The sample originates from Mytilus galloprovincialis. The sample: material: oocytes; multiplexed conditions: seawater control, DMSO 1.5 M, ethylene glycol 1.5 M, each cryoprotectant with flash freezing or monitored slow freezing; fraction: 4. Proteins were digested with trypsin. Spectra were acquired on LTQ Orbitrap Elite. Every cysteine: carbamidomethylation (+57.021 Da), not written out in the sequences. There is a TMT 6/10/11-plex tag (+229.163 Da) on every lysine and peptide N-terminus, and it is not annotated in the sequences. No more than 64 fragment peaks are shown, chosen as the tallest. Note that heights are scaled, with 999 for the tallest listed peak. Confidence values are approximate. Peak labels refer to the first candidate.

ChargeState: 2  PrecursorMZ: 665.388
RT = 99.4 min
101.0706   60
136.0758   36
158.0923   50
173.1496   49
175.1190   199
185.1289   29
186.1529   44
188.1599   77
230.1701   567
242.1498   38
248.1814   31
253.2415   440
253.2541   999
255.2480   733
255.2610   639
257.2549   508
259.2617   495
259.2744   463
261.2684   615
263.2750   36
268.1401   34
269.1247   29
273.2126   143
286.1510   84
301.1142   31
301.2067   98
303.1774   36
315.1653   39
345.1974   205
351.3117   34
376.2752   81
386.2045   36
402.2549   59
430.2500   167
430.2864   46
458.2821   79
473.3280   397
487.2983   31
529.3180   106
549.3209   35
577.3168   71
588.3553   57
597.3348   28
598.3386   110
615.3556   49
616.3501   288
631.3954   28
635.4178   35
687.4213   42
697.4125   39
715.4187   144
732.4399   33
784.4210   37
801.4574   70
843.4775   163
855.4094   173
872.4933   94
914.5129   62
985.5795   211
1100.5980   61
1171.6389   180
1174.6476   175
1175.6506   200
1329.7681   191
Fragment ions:
immonium Q: 101.0706
y1-NH3: 158.0923
y1: 175.1190
cleaved tag: 230.1701
y2-NH3: 286.1510
y2: 303.1774
int. SVQ: 315.1653
b1: 345.1974
int. ASVQ: 386.2045
a2: 430.2864
b2: 458.2821
y4: 487.2983
b3: 529.3180
a4: 588.3553
b4-H2O: 598.3386
y5: 615.3556
b4: 616.3501
a5: 687.4213
b5-H2O: 697.4125
b5: 715.4187
y7: 801.4574
b6: 843.4775
y8: 872.4933
b7: 914.5129
y9: 985.5795
prec: 1329.7681
Candidate: DLASVQALQR
ID confidence: near certain, 99%
Modified residues: only the fixed ones
Monoisotopic mass: 1328.7615 Da
Share of listed intensity explained: 29%
Species: Mytilus galloprovincialis
Measured neutral mass: 1328.761 Da
Order not shown by the fragments: none